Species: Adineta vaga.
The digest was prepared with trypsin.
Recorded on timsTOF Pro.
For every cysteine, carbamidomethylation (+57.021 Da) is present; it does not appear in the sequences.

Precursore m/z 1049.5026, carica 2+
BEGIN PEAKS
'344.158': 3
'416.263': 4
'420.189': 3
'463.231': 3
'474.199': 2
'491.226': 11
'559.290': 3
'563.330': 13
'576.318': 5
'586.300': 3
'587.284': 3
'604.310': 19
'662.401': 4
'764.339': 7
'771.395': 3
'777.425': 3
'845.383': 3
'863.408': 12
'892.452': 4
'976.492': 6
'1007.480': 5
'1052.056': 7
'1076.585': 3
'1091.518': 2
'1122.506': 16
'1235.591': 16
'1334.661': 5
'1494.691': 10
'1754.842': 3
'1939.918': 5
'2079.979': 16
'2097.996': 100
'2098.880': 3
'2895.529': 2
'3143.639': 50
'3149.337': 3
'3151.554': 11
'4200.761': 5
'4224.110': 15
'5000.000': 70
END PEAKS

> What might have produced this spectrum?
ASGQFICVLDDDDVFLQR, very high, 99%

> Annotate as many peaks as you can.
precursor = 2097.996, b6 = 604.310, y10 = 1235.591, y9 = 1122.506, y4 = 563.330, b8 = 863.408, b5 = 491.226, y12 = 1494.691, b7 = 764.339, b9 = 976.492, y8 = 1007.480, y16 = 1939.918, a6 = 576.318, y11 = 1334.661, y7 = 892.452, y3 = 416.263, y5 = 662.401, b6-H2O = 586.300, a5 = 463.231, internal SGQF = 420.189, y6 = 777.425, y14 = 1754.842, b6-NH3 = 587.284, b4 = 344.158, b5-NH3 = 474.199, b10 = 1091.518

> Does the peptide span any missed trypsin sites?
None.

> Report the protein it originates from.
Glycosyltransferase 2-like domain-containing protein (XAT740_LOCUS31682, A0A815HJ28, Adineta ricciae), residues 128 to 145 (not unique: other genes encoding it, 1).

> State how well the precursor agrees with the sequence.
The theoretical m/z is 1049.4991, which gives an error of +3.3 ppm.